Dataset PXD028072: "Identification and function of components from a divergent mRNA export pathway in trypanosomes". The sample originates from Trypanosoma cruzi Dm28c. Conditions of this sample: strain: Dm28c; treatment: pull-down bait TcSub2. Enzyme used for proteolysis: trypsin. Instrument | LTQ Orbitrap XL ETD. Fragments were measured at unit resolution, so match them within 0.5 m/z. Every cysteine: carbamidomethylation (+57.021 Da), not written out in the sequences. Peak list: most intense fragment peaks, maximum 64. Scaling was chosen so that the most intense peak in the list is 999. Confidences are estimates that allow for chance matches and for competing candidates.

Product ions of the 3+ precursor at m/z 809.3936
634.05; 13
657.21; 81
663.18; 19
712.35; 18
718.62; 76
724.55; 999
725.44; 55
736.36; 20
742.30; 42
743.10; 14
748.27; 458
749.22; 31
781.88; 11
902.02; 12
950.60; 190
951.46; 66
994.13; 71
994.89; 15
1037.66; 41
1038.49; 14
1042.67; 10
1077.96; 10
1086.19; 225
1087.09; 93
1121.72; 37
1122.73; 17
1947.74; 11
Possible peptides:
  ALAPSSPSGNAVSSNHSSNNLTASR	90%
Modifications: none
Elemental formula: C97H160N34O39
Calculated mass: 2425.1582 Da
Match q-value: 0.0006
From protein: RNA helicase (TCDM_05235, V5BJB5)
Protein positions: 211-235
Observed mass: 2425.159 Da
Stretches of unproven order: A1-L2, P7-R25
Peak identities:
950.60 → y19(2+)
994.13 → y20(2+)
1037.66 → y21(2+)
1086.19 → y22(2+)
724.55 → y22(3+)
1121.72 → y23(2+)
748.27 → y23(3+)
657.21 → y20-H2O(3+)